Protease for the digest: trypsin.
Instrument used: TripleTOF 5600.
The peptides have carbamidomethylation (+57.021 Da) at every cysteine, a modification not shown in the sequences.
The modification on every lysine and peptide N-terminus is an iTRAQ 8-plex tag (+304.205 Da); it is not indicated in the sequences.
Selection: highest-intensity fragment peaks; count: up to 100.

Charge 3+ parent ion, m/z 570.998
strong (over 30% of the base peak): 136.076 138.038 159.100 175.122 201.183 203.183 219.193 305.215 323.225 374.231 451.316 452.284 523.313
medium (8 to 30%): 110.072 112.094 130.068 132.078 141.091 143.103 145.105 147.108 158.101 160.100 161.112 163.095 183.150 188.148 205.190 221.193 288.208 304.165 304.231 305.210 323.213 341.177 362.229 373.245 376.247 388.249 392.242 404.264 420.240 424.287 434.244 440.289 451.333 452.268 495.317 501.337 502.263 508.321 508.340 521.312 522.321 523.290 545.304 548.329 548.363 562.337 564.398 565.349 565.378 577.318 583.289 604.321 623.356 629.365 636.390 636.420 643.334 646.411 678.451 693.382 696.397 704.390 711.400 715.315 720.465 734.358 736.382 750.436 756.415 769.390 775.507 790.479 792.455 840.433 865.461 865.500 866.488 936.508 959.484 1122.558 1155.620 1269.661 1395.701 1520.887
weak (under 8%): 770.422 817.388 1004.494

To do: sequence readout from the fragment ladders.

The precursor's neutral mass is 1709.972 Da, given m/z 570.998 and charge 3+.

y ladder, starting at 19.018 for water plus a proton, read from the C-terminus:
y1 451.316: +432.298 = K(+304.21)
y2 565.349: +114.033 = N
y3 678.451: +113.102 = L/I
y4 775.507: +97.056 = P
Taking the last y ion from MH+ leaves 935.47 = a gap, left open

b series read N-terminus first; origin at a proton (1.007):
b1 452.284: +451.277 = F with the terminal +304.21
b2 523.313: +71.029 = A
b3 636.390: +113.077 = L/I
b4 750.436: +114.046 = N
b5 865.461: +115.025 = D
b6 936.508: +71.047 = A

The matched sequence, FAINDAPLNK, has a theoretical mass of 1709.993 Da. The masses do not tell L from I, so that choice is not read from the ladders.

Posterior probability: 99%
Matched peaks:
intact tag 305.210
y4^2 388.249
a1 424.287
y1 451.316
b1 452.284
a2 495.317
b2 523.313
y2-NH3 548.329
y2 565.349
b3 636.390
y3 678.451
b4 750.436
y4 775.507
b5 865.461
b6 936.508